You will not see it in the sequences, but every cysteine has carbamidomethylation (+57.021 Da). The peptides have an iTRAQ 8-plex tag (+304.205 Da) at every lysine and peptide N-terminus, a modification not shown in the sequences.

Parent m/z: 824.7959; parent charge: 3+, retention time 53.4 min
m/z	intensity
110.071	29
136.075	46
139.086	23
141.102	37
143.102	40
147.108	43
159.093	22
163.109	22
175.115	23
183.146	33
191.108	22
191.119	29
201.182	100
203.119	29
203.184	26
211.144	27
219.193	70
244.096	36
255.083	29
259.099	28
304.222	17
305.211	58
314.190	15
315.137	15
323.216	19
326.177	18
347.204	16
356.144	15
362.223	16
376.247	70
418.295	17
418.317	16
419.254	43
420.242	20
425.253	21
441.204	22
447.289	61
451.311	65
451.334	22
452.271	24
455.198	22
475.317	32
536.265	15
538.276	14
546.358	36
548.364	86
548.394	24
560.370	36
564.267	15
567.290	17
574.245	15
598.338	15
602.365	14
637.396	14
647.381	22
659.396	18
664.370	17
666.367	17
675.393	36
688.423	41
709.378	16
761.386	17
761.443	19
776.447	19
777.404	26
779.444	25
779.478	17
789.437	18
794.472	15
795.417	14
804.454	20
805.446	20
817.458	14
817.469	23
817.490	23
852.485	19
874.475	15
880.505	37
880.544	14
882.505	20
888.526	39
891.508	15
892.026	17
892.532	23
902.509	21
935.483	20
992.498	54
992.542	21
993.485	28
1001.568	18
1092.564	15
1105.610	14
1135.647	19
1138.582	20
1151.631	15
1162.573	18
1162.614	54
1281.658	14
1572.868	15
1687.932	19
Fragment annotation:
y1 +K	451.311
y2 +P	548.364
y5 +GFQ	880.505
b1 +A	376.247
b2 +V	475.317
b3 +A	546.358
b4 +E	675.393
b5 +E	804.454
b6 +M	935.483
b7 +G	992.498
b9 +IG	1162.614
y3-NH3	659.396
y9-NH3 2+	647.381
a5	776.447
intact tag	305.211
Candidate peptides:
1. AVAEEMGIGFLGIGFQPK | firm, 99%
Modifications: only the fixed ones; Theoretical neutral mass: 2471.3708 Da; Matched intensity: 24%; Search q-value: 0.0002

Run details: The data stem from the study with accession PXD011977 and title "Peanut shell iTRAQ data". Sampled organism(s): Arachis hypogaea. Experimental condition: run type: fraction series; material: shell; extract: high-pH reversed-phase peptide fraction; itraq channels: mixed treatment conditions. Digestion protease: trypsin. Note that the instrument was TripleTOF 5600.